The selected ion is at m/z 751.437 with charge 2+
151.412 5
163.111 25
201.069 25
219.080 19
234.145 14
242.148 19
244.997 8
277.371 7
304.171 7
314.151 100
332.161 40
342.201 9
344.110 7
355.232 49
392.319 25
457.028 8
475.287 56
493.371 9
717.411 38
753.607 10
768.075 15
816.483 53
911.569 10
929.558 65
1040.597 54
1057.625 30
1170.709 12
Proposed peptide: MSLLQLVEILQSK, 99%
Elemental formula: C67H120N16O20S
Monoisotopic mass: 1500.8586 Da
Share of listed intensity explained: 82%
Bonds covered: 8 of 12
Precursor neutral mass: 1500.859 Da
Residues the ladder does not order: M1-S2, E8-I9, L10-Q11, S12-K13
Peak labels:
b2-H2O 201.069
b2 219.080
y2 234.145
LQ internal 242.148
a3 304.171
b3-H2O 314.151
b3 332.161
LVE internal 342.201
LLQ internal 355.232
y4 475.287
y6 717.411
y7 816.483
y8 929.558
y9-NH3 1040.597
y9 1057.625
y10 1170.709

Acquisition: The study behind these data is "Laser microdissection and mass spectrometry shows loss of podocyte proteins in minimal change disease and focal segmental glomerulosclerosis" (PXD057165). The specimen is from Homo sapiens. Sample conditions: material: kidney glomeruli (laser-microdissected, FFPE biopsy); clinical group: minimal change disease. The proteins had been digested by trypsin. Instrument | Q Exactive.